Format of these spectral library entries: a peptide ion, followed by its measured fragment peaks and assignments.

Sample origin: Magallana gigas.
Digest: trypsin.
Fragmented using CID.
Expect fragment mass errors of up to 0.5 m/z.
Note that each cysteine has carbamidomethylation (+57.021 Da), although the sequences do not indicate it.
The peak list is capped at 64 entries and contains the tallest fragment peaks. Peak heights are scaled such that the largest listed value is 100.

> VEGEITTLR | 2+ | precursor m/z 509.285
201.14   16 "a2"
204.19   8
229.19   27 "b2"
275.29   11
288.36   6 "y2"
342.29   7
359.84   7
371.43   27
382.53   13
389.37   8 "y3"
415.31   12 "b4"
420.91   15
427.54   10
430.65   9
431.63   11
432.46   6
438.44   6
441.29   22
442.31   7
459.60   7
473.67   7
474.35   16
477.47   66
478.40   6
481.30   6
487.33   6
488.28   6
489.44   6
490.49   57 "y4"
491.44   42
492.38   7
493.29   7
496.39   12
497.22   24
498.09   9
499.65   45
500.46   77 "prec-H2O²⁺"
501.34   7
502.57   14
528.32   9 "b5"
534.00   85
534.88   7
554.08   22
555.17   7
575.26   8
583.50   22
592.38   7
603.44   25 "y5"
604.45   7 "y5 iso1"
621.58   30
635.41   9
647.69   9
648.51   8
667.54   8
688.46   8
747.45   6
766.52   7
789.51   100 "y7"
790.49   27 "y7 iso1"
791.36   7
817.50   8
818.55   6
850.40   9
918.55   6 "y8"
Estimated confidence: 99%

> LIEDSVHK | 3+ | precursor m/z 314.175
147.17   2
199.19   33 "a2"
200.18   3
215.07   1
227.18   18 "b2"
228.22   3
235.76   17 "y4²⁺"
243.19   2
258.55   1
266.17   2 "y2-H2O"
281.38   1
284.29   4
286.29   1
293.29   4 "y5²⁺"
295.21   1
296.36   2
297.45   1
298.60   1
299.40   1
301.21   1
302.22   2
304.55   3
305.57   4
308.09   13 "prec-H2O³⁺"
329.34   1
339.87   3
348.89   100 "y6-H2O²⁺"
349.72   1
354.91   4
355.96   2
357.82   71 "y6²⁺"
358.80   2
363.18   2
383.31   1
386.23   2
390.39   1
397.68   1
400.32   3
405.50   2
406.58   2
413.33   1
414.39   68 "y7²⁺"
415.23   1
421.75   1
461.80   2
470.28   1
471.24   4 "b4"
514.27   1
568.25   2
585.28   2 "y5"
586.30   1
Estimated confidence: 99%